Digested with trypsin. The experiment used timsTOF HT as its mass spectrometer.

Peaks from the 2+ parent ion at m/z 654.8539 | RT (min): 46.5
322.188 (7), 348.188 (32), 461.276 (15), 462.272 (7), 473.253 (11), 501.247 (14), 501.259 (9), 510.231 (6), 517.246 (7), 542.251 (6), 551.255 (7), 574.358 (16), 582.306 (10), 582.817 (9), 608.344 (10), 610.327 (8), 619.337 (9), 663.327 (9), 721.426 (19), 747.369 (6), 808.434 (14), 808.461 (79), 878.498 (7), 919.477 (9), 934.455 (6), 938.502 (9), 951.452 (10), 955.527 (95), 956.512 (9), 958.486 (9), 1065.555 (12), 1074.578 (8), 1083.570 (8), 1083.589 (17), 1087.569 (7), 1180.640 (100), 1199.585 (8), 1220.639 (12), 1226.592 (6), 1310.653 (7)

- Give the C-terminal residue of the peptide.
  K = lysine.

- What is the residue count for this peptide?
  12 residues.

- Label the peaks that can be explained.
  348.188 = y3; 461.276 = y4; 574.358 = y5; 721.426 = y6; 808.461 = y7; 955.527 = y8; 1083.589 = y9; 1180.640 = y10; 619.337 = y11++; 501.247 = b5; 938.502 = y8-NH3; 582.306 = y10-NH3++; 1220.639 = y11-NH3; 610.327 = y11-H2O++; 473.253 = a5

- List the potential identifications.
  AGPQFSFLINSK [99%]

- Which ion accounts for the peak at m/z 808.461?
  That peak, m/z 808.461, is y7: the last 7 residues (SFLINSK), charge 1+.